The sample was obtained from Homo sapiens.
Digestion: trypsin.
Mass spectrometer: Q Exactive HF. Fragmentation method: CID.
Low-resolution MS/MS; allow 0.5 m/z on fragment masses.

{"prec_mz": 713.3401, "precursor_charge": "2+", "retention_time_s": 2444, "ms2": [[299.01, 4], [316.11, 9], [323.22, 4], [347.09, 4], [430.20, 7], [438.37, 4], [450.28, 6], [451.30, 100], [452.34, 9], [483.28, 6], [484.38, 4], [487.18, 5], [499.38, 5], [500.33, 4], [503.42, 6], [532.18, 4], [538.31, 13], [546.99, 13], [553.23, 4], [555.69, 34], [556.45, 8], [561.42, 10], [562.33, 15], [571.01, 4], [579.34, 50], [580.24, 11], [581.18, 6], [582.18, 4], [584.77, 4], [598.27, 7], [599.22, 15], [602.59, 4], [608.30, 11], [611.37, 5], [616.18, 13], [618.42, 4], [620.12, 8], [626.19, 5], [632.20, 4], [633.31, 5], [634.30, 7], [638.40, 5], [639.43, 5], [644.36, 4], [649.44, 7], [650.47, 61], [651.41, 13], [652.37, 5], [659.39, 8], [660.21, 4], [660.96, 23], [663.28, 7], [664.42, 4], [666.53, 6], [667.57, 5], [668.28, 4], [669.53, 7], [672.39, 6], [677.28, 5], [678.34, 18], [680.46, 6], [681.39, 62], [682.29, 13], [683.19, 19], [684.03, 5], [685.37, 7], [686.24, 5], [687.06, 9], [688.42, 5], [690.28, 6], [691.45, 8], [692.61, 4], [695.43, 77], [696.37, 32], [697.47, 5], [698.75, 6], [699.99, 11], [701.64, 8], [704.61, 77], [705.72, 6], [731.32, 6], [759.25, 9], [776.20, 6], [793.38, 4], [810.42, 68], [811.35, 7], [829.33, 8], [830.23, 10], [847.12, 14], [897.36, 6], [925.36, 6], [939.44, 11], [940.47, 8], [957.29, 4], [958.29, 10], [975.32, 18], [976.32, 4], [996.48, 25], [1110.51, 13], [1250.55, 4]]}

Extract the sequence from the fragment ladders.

The precursor's neutral mass is 1424.666 Da, given m/z 713.3401 and charge 2+.

Start at 19.018 (water plus a proton) and follow the y series from the C-terminus:
y1 451.30: +432.28 = K(+304.21)
y2 579.34: +128.04 = Q
y3 650.47: +71.13 = A
y4 810.42: +159.95 = C(+57.02)
y5 939.44: +129.02 = E
y6 996.48: +57.04 = G
y7 1110.51: +114.03 = N
Last y ion to whole peptide (MH+): 315.16 = possibly E + W (order not shown)

b series | from N-terminus | start H+ (1.007):
b2 316.11: +315.10 = possibly E + W (order not shown)
b3 430.20: +114.09 = N
b4 487.18: +56.98 = G
b5 616.18: +129.00 = E
b6 776.20: +160.02 = C(+57.02)
b7 847.12: +70.92 = A
b8 975.32: +128.20 = Q
Gap between the last b ion and the whole peptide (MH+, less water): 432.34 = K(+304.21)

Partial sequence: <gap 315.10>NGEC[+57.0215]AQK[+304.2071].

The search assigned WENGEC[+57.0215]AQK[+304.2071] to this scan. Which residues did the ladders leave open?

315.10 = WE (calculated 315.122)
Calculated mass 1424.668 Da; observed 1424.666 Da.

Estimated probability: 99%
Peak identities: b2 316.11, b3 430.20, y1 451.30, y1 13C 452.34, b4 487.18, y7^2 555.69, y2-H2O 561.42, y2-NH3 562.33, y2 579.34, y2 13C 580.24, b5-H2O 598.27, b5-NH3 599.22, b5 616.18, y3-NH3 633.31, y3 650.47, y3 13C 651.41, parent-H2O^2 704.61, b6-NH3 759.25, b6 776.20, y4-NH3 793.38, y4 810.42, y4 13C 811.35, b7-H2O 829.33, b7-NH3 830.23, b7 847.12, y5 939.44, y5 13C 940.47, b8-H2O 957.29, b8-NH3 958.29, b8 975.32, b8 13C 976.32, y6 996.48, y7 1110.51